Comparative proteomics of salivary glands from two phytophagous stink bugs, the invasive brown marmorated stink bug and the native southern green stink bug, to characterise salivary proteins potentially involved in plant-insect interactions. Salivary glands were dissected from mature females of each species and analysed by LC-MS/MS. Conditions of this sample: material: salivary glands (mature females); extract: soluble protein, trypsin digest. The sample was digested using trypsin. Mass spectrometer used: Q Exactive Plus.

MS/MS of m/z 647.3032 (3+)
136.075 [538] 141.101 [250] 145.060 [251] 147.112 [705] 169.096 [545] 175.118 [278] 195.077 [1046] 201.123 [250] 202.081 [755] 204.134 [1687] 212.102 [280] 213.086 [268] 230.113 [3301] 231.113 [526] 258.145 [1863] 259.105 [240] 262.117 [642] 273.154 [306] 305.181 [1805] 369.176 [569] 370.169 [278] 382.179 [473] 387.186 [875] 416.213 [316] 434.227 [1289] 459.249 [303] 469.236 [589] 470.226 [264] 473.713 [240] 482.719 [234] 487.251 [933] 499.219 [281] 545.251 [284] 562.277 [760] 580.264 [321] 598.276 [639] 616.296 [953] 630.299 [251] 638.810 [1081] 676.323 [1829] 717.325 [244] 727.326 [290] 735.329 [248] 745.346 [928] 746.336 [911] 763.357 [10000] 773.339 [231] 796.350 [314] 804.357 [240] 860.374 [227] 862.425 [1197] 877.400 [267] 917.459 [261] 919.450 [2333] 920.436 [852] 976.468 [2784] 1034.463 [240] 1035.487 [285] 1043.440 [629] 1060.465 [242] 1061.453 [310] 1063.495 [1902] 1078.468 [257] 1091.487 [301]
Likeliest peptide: TQTGVEFNSGGVSNQETGK [very high, 99%]
Modifications: none
Precursor error: -2.1 ppm
Matched intensity: 80%
Neutral mass: 1938.888 Da
Stretches of unproven order: T1-Q2, T3-V5
Annotated peaks: 145.060 -> internal SG, 147.112 -> y1, 202.081 -> internal NS, 204.134 -> y2, 212.102 -> b2-H2O, 213.086 -> b2-NH3, 230.113 -> b2, 258.145 -> internal TGV, 259.105 -> internal NSG, 262.117 -> internal FN, 305.181 -> y3, 370.169 -> b4-H2O, 382.179 -> y7^2+, 387.186 -> internal TGVE, 416.213 -> y4-H2O, 434.227 -> y4, 469.236 -> b5-H2O, 470.226 -> b5-NH3, 487.251 -> b5, 545.251 -> y5-NH3, 562.277 -> y5, 580.264 -> y12-H2O^2+, 598.276 -> b6-H2O, 616.296 -> b6, 676.323 -> y6, 727.326 -> y14^2+, 745.346 -> b7-H2O, 746.336 -> b7-NH3, 763.357 -> b7, 860.374 -> b8-NH3, 862.425 -> y8, 877.400 -> b8, 919.450 -> y9, 976.468 -> y10, 1060.465 -> b11-H2O, 1061.453 -> b11-NH3, 1063.495 -> y11, 1078.468 -> b11